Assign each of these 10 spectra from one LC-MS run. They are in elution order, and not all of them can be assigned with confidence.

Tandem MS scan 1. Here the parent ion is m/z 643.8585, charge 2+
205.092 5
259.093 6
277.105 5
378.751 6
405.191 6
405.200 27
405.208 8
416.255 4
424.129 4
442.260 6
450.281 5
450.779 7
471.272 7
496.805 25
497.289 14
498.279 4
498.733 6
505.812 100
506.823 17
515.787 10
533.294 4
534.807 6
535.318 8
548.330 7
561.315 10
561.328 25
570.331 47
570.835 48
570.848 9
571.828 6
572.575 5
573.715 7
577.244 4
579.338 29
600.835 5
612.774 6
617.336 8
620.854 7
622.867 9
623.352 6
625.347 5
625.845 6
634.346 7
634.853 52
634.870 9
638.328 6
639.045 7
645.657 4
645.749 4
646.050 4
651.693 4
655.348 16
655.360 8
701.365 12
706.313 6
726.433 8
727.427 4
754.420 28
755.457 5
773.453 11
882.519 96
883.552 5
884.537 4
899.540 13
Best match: ASVRGPSVKKEE (prob. 0.99)
Modified residues: none
Chemical formula: C54H95N17O19
Protein: B-cell receptor-associated protein 31 (Bcap31, Q61335)
Residues: 234-245
Identified fragments: 259.093 is y2-H2O | 277.105 is y2 | 405.200 is y3 | 471.272 is b5 | 496.805 is b10-H2O++ | 497.289 is b10-NH3++ | 505.812 is b10++ | 533.294 is y4 | 561.328 is b11-H2O++ | 570.331 is b11++ | 570.835 is b11++ iso1 | 634.853 is precursor-H2O++ | 638.328 is b7-NH3 | 655.348 is b7 | 726.433 is a8 | 754.420 is b8 | 882.519 is b9

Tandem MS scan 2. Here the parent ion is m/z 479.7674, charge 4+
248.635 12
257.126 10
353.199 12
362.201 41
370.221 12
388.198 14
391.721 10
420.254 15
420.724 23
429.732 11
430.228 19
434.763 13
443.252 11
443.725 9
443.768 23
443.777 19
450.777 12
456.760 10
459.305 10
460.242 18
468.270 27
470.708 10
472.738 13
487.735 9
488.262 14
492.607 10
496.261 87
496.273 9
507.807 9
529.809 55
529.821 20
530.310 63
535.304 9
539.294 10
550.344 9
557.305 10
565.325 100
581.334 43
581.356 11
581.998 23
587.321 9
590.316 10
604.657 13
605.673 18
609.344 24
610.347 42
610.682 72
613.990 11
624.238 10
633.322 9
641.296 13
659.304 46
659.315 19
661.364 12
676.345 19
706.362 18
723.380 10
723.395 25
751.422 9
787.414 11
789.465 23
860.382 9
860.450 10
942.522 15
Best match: SSGRSPSKAVAARAAGSTVR (prob. 0.90)
Modified residues: none
Chemical formula: C77H138N30O27
Protein: Protein transport protein Sec61 subunit beta (Sec61b, Q9CQS8)
Residues: 13-32
Identified fragments: 370.221 is internal-AARA | 388.198 is b4 | 420.724 is b9-H2O++ | 429.732 is b9++ | 529.809 is y11++ | 530.310 is y11++ iso1 | 565.325 is y12++ | 581.334 is y18+++ | 590.316 is y6 | 610.347 is y19+++ | 610.682 is y19+++ iso1 | 641.296 is b7-H2O | 659.315 is b7 | 661.364 is y7 | 787.414 is b8 | 942.522 is y10-NH3

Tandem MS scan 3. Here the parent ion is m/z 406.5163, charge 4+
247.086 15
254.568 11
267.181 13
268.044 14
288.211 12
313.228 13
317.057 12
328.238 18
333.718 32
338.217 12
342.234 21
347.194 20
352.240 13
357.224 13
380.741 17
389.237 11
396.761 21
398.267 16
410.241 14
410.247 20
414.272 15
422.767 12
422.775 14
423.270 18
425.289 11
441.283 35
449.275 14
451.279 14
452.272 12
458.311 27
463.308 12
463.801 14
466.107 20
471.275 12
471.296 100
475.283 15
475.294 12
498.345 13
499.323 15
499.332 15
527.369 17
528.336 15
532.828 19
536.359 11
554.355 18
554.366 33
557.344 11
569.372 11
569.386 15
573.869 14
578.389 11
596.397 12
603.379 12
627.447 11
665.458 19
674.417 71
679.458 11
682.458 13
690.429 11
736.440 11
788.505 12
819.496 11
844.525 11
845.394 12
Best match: KIQAKLPGIAKKKAE (prob. 0.99)
Modified residues: none
Chemical formula: C74H135N21O19
Protein: Reticulon-3 (Rtn3, Q9ES97)
Residues: 950-964
Identified fragments: 347.194 is y3 | 352.240 is b3-H2O | 422.767 is y8++ | 423.270 is b4-H2O | 441.283 is b4 | 471.296 is y9++ | 475.283 is y4 | 569.372 is b5 | 603.379 is y5 | 674.417 is y6 | 682.458 is b6 | 819.496 is b8-NH3 | 844.525 is y8

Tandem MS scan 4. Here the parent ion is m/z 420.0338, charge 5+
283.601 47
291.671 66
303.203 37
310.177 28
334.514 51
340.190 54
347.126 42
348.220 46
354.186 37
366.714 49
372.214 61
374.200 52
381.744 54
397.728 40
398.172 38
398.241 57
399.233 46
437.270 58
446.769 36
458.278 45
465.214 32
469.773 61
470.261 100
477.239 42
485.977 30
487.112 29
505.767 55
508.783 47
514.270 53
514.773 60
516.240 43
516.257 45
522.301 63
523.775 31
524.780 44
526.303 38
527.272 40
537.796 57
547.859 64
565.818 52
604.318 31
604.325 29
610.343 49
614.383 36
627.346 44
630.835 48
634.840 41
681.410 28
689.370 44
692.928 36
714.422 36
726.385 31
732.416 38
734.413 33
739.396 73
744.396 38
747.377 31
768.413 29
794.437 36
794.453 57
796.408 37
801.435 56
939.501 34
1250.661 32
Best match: RFDGKKPDTLGSNTRLYK (prob. 0.90)
Modified residues: none
Chemical formula: C92H150N28O28
Protein: UDP-glucuronosyltransferase (Ugt2b1, Q8R084)
Residues: 339-356
Identified fragments: 310.177 is y2 | 366.714 is b6++ | 397.728 is y6++ | 514.270 is b9-H2O++ | 514.773 is b9-H2O++ iso1 | 526.303 is y9++ | 604.318 is b5 | 732.416 is b6 | 794.453 is y6 | 1250.661 is y11-NH3

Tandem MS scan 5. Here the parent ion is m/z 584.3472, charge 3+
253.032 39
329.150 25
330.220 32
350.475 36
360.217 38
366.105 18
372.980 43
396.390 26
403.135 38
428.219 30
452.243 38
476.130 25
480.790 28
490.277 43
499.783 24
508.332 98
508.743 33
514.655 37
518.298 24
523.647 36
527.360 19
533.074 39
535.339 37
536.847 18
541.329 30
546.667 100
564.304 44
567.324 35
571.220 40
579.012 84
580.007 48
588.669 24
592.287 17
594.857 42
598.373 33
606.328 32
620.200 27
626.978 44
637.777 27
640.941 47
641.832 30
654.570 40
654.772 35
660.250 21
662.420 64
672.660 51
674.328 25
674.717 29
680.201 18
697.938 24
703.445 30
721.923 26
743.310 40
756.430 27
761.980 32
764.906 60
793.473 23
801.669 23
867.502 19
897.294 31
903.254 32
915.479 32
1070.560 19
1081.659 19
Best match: NDKKKGPKVTVKVYF (prob. 0.90)
Modified residues: none
Chemical formula: C82H135N21O21
Protein: Peptidyl-prolyl cis-trans isomerase B (Ppib, P24369)
Residues: 34-48
Identified fragments: 329.150 is y2 | 428.219 is y3 | 598.373 is b11++ | 662.420 is b12++ | 756.430 is y6 | 793.473 is b14++

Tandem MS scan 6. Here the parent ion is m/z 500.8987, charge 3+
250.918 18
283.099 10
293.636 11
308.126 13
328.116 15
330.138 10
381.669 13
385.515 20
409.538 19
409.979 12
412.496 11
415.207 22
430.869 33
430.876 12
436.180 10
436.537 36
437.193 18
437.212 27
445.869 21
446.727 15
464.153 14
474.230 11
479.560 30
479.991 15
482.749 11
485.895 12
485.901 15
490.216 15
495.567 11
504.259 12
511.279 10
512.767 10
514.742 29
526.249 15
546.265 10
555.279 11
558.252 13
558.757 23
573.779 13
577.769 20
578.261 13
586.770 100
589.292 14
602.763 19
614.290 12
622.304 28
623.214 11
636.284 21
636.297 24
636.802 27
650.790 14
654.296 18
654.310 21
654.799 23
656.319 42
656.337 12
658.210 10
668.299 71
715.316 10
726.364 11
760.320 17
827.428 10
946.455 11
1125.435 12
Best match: (ac)-M(ox)HHQSVLHSGYF (prob. 0.90)
Modified residues: acetylation on the N-terminus and oxidation on M1
Chemical formula: C67H93N19O19S
Protein: Delta-aminolevulinic acid dehydratase (Alad, P10518)
Residues: 1-12
Identified fragments: 308.126 is internal-SGY | 436.180 is a3 | 437.212 is b7-H2O++ | 479.560 is precursor-CH4SO+++ | 490.216 is internal-HHQS | 514.742 is b8++ | 558.252 is b9++ | 577.769 is b10-H2O++ | 578.261 is b10-NH3++ | 586.770 is b10++ | 656.319 is y11++ | 668.299 is b11++ | 760.320 is b6-H2O

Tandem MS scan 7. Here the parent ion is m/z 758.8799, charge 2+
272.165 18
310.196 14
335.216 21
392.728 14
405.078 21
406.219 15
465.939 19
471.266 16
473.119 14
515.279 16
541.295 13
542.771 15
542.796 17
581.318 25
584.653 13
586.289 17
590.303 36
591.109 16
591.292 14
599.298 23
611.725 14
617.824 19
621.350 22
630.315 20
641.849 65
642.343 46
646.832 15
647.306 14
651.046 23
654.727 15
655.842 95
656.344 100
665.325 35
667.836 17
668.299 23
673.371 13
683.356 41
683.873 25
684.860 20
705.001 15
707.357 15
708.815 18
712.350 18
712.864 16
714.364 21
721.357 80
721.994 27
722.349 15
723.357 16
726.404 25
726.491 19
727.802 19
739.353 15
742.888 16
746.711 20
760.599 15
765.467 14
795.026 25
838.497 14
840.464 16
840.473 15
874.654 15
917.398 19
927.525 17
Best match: (ac)-ADEGPRKGSVSALMG (prob. 0.85)
Modified residues: acetylation on the N-terminus
Chemical formula: C62H105N19O23S
Protein: Cullin-4A (Cul4a, Q3TCH7)
Residues: 2-16
Identified fragments: 542.796 is y11-H2O++ | 590.303 is b12-H2O++ | 599.298 is b12++ | 646.832 is b13-H2O++ | 655.842 is b13++ | 656.344 is b13++ iso1 | 668.299 is b6 | 712.350 is b14-H2O++ | 721.357 is y8

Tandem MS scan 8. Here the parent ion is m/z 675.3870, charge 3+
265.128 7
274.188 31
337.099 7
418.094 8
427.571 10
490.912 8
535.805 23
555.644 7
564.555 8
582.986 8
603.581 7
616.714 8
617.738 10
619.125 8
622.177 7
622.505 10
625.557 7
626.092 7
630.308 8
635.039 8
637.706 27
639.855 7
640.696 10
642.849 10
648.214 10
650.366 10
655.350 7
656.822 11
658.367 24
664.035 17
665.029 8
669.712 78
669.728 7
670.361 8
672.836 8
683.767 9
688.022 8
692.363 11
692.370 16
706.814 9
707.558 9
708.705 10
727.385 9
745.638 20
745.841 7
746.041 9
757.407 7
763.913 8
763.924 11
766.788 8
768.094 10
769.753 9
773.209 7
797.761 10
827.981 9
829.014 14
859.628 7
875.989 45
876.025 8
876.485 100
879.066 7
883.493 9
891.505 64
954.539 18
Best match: NKGAKNILDVARQLNDVR (prob. 0.60)
Identified fragments: 274.188 is y2 | 535.805 is y9++ | 669.712 is precursor-NH3+++ | 875.989 is b16++ | 891.505 is y16++ | 954.539 is b9

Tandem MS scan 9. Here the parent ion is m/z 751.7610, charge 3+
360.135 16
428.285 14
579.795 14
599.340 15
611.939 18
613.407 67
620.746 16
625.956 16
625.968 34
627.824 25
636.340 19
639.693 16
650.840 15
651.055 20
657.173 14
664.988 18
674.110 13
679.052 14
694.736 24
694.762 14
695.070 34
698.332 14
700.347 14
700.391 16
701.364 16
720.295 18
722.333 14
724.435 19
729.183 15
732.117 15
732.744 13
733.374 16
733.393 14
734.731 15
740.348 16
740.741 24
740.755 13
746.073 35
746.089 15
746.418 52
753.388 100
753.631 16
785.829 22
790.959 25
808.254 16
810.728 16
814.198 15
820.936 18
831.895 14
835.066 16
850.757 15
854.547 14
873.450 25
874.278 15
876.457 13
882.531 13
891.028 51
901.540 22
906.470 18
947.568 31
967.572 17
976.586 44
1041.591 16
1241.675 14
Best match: GNMGLAMKLQNLQLQPGKAKL (prob. 0.90)
Modified residues: none
Chemical formula: C98H173N29O27S2
Protein: Sterol carrier protein 2 (Scp2, P32020)
Residues: 527-547
Identified fragments: 360.135 is b4 | 579.795 is b11++ | 613.407 is y6 | 627.824 is b12-NH3++ | 636.340 is b12++ | 651.055 is y18+++ | 694.736 is y19+++ | 695.070 is y19+++ iso1 | 724.435 is y7-NH3 | 746.089 is precursor-NH3+++ | 820.936 is b15++ | 854.547 is y8 | 891.028 is y16++ | 947.568 is y17++ | 967.572 is y18-NH3++ | 1041.591 is y19++

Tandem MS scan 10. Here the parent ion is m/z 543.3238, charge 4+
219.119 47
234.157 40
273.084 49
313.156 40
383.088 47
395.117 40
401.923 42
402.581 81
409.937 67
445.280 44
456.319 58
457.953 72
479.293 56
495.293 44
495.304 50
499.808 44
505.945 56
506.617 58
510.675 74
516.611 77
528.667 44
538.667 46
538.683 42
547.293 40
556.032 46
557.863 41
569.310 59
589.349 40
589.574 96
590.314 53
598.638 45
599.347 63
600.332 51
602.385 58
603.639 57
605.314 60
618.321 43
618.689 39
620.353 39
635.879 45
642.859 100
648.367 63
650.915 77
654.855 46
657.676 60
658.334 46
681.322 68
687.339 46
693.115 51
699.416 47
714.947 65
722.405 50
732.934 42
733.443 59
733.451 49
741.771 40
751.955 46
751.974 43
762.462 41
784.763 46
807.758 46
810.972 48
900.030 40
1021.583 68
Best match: AGLMGAGIAQVSVDKGLKTLLK (prob. 0.60)
Identified fragments: 456.319 is y4-H2O | 499.808 is y9-NH3++ | 557.863 is y10++ | 650.915 is y12++ | 714.947 is y13++

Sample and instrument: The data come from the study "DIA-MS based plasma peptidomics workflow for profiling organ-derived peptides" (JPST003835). Derived from Mus musculus. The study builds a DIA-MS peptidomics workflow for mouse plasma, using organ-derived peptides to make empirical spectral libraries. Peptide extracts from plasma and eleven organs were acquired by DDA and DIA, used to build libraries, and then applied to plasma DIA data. No enzymatic digestion preceded the measurement of these peptides. Which instrument? timsTOF HT.